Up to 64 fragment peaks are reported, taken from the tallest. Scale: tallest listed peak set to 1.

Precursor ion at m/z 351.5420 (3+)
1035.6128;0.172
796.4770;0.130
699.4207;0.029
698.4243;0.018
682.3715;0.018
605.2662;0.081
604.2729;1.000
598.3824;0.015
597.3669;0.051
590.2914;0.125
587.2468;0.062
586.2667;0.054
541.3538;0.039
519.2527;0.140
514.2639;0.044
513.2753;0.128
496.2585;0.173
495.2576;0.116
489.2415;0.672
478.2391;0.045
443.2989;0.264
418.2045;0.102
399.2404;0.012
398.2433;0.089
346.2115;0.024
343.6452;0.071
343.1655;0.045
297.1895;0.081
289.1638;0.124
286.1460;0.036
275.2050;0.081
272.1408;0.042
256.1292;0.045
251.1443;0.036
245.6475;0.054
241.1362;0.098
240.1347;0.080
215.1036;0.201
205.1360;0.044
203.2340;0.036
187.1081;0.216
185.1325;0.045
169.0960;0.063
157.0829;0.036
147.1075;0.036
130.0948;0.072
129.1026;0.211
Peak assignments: 275.2050 = y2 +KK, 443.2989 = y4 +PA, 597.3669 = y6 +GP, 698.4243 = y7 +T, 398.2433 = y8++ +P, 513.2753 = b5, 129.1026 = y1-H2O, 240.1347 = b2-H2O, 169.0960 = b3-H2O++, 495.2576 = b5-H2O
Leading candidate: EKPTGPPAKK
Confidence in the match: 99%
Chemical formula: C47H81N13O14
Mass error: +1.5 ppm
Explained intensity: 21%
Bond coverage: 6 of 9
Protein match: Allograft inflammatory factor 1 (AIF1, P55008)
Species: Homo sapiens

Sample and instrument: Organisms in this study: Homo sapiens and Trypanosoma cruzi cruzi. The proteins underwent trypsin digestion. MS instrument: TripleTOF 6600.